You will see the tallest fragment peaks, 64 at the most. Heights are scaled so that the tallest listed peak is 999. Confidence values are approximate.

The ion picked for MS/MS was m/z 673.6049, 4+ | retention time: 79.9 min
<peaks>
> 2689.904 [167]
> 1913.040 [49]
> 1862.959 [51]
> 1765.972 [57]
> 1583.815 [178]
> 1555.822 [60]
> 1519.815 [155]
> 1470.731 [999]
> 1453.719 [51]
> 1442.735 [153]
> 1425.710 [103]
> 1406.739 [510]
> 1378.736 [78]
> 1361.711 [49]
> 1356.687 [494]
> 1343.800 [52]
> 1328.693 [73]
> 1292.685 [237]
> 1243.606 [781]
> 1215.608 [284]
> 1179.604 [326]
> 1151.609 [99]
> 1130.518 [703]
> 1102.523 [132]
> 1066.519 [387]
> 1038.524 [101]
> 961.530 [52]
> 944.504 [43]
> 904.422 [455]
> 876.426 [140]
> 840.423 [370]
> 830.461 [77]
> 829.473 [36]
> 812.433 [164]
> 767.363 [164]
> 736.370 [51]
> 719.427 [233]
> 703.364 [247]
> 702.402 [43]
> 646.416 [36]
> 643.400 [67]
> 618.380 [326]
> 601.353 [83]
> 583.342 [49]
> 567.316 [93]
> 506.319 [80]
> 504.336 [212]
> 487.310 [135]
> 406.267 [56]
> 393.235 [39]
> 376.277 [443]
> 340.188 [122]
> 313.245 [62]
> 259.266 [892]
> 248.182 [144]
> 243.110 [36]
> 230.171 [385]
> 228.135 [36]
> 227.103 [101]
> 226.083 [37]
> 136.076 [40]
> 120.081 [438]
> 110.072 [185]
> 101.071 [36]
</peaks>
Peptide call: [+229.1629]-M[+15.9949]FQDHPELLNIFNQTNQK[+229.1629]
Probability: 99%
Elemental formula: C114[13C]8H189N29[15N]2O35S | Precursor error: +0.5 ppm | Intensity explained: 79% | Bonds covered: 12 of 17 | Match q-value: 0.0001 | Protein match: Flavohemoprotein (hmp, P49852) | Location: 32-49 | Organism: Bacillus subtilis | Order taken from the database: M1-D4, P6-E7, N13-Q14
Ion assignments:
1470.731 b10
1243.606 b8
1130.518 b7
1406.739 b10-CH4SO
1356.687 b9
904.422 b5
376.277 y1
120.081 Imm-F
1066.519 b7-CH4SO
230.171 cleaved tag
840.423 b5-CH4SO
618.380 y3
1179.604 b8-CH4SO
1215.608 a8
703.364 b4-CH4SO
1292.685 b9-CH4SO
719.427 y4
504.336 y2
110.072 Imm-H
1583.815 b11
767.363 b4
1519.815 b11-CH4SO
1442.735 a10
876.426 a5
487.310 y2-NH3
1102.523 a7
340.188 internal PEL
227.103 internal PE
567.316 internal PELLN
601.353 y3-NH3
830.461 y5-NH3
1328.693 a9
1555.822 a11
961.530 y6
944.504 y6-NH3
702.402 y4-NH3
829.473 y5-H2O
243.110 internal NQ
101.071 Imm-Q
228.135 internal LN

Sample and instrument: Sample organism: Bacillus subtilis PY79. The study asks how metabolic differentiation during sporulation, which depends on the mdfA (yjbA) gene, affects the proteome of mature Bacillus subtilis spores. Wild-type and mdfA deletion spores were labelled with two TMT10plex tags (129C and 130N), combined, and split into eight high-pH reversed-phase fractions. Proteolytic enzyme: trypsin. Measurements were performed with Orbitrap Fusion as the instrument.